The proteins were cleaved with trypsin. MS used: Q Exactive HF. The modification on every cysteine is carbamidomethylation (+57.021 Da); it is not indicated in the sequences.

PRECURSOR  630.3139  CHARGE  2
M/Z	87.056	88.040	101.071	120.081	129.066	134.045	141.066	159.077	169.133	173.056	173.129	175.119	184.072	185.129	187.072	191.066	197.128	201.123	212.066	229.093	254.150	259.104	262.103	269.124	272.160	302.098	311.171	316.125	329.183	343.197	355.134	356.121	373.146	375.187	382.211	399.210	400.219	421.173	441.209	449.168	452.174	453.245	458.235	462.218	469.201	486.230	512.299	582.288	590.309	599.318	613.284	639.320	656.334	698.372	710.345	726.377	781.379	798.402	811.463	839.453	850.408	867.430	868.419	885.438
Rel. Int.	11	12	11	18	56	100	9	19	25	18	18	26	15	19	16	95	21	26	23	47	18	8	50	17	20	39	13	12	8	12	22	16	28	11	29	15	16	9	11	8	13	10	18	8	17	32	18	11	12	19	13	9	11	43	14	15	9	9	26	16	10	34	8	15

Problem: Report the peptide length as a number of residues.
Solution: 14 residues in total.

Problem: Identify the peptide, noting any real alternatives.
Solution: NNSGIIGAASLAGD - 99%

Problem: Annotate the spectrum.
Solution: y1 = 134.05 | y2 = 191.07 | y3 = 262.10 | y4 = 375.19 | y5 = 462.22 | b2 = 229.09 | b3 = 316.13 | b4 = 373.15 | b5 = 486.23 | b6 = 599.32 | b7 = 656.33 | b9 = 798.40 | b10 = 885.44 | y2-H2O = 173.06 | b2-NH3 = 212.07 | b4-H2O = 355.13 | b4-NH3 = 356.12 | b5-NH3 = 469.20 | b6-NH3 = 582.29 | b8-NH3 = 710.35 | b9-NH3 = 781.38 | b10-H2O = 867.43 | b10-NH3 = 868.42 | a1 = 87.06 | a5 = 458.24 | int GA-CO = 101.07 | int GA = 129.07 | int AS-H2O = 141.07 | int AS = 159.08 | int SL-CO = 173.13 | int LA = 185.13 | int SL = 201.12 | int ASL-H2O = 254.15 | int NSG = 259.10 | int ASL = 272.16 | int SLAG = 329.18 | int AASL = 343.20 | D immonium = 88.04
Looks chimeric with: DADFLWISHR, 2+, precursor 630.31. Ions: y1 = 175.12 | b2 = 187.07 | b3 = 302.10 | y3 = 399.21 | b4 = 449.17 | y5 = 698.37